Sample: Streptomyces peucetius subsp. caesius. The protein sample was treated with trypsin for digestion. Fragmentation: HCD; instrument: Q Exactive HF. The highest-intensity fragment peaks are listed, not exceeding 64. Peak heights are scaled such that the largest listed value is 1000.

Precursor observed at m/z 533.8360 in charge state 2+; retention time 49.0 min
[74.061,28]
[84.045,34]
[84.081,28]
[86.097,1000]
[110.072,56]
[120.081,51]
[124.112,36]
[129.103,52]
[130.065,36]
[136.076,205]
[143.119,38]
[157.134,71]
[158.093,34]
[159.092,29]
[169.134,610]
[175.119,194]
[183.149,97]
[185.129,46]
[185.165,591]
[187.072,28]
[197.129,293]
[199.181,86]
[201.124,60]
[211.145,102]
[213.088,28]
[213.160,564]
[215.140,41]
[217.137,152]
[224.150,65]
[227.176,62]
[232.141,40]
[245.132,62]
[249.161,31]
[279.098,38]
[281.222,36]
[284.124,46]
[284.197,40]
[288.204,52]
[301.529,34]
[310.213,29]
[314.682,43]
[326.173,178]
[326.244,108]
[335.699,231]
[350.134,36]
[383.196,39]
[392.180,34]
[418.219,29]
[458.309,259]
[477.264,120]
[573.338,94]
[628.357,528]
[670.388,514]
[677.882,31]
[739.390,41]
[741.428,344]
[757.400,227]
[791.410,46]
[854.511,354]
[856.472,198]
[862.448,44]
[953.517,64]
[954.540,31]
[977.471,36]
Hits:
- VLIAPDAVLR - 0.99
Error: +2.6 ppm; Share of listed intensity explained: 55%; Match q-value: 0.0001; Source protein: Glycosyltransferase (OGH68_13800, A0ABY6I629); Neutral mass: 1065.657 Da; Residues the ladder does not order: V1-L2, A7-V8
Peaks accounted for: L/I immonium (86.097), int(IA-CO) (157.134), y1-NH3 (158.093), y1 (175.119), int(IA) (185.129), a2 (185.165), int(DA) (187.072), int(LI-CO) (199.181), int(PD) (213.088), b2 (213.160), int(LI) (227.176), int(APD) (284.124), int(AVL) (284.197), y2 (288.204), b3 (326.244), y6(2+) (335.699), int(PDAV) (383.196), y4 (458.309), y5 (573.338), y6 (670.388), y7 (741.428), y8 (854.511)
Probably co-isolated: IPVEPLWGR, 2+, precursor 533.81. Ions: b2 (211.145), y2 (232.141), b3 (310.213), y3 (418.219), y5 (628.357), y6 (757.400), y7 (856.472), y8 (953.517)